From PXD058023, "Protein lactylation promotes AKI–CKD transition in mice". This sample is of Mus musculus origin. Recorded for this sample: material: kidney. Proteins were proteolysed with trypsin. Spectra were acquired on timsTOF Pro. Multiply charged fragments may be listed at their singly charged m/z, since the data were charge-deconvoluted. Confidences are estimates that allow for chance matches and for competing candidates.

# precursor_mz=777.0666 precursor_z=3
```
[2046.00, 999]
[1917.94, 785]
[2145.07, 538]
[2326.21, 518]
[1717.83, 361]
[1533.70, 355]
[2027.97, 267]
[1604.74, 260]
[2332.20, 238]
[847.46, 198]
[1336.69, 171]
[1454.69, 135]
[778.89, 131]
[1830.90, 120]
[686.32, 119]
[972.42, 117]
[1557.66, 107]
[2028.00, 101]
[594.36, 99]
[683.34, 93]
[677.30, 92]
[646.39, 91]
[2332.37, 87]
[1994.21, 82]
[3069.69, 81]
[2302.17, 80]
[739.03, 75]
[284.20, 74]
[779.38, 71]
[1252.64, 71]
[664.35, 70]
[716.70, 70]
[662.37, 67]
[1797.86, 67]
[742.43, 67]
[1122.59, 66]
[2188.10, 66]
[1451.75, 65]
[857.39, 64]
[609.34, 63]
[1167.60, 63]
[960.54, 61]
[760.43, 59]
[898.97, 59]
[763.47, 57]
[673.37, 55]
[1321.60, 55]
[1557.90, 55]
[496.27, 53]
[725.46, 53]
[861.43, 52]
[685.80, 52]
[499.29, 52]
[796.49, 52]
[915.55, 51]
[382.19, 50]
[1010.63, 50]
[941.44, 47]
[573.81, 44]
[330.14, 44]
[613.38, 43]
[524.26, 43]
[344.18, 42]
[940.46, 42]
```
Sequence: ALVQSLLAK[+86.0368]EAFDEVDMAHR
Conf.: fairly high, 90%
Lower-ranked matches: -
Mods: hydroxyisobutyrylation on K9 | Chemical formula: C102H165N27O33S | Precursor mass error: -0.2 ppm | Explained intensity: 51% | Backbone bonds with an ion: 10 of 19 | Protein: ADP-ribosylhydrolase ARH3 (Adprs, Q8CG72) | Residues: 90-109 | Protein's organism: Mus musculus | Order not shown by the fragments: A1-L2, E10-F12, E14-R20
Ions assigned:
m/z 284.20: b3
m/z 344.18: int. K[+86.0368]E
m/z 499.29: b5
m/z 594.36: b6-H2O
m/z 725.46: b7
m/z 796.49: b8
m/z 857.39: y7
m/z 972.42: y8
m/z 1010.63: b9
m/z 1533.70: y12
m/z 1604.74: y13
m/z 1717.83: y14
m/z 1830.90: y15
m/z 1917.94: y16
m/z 2027.97: y17-H2O
m/z 2046.00: y17
m/z 2145.07: y18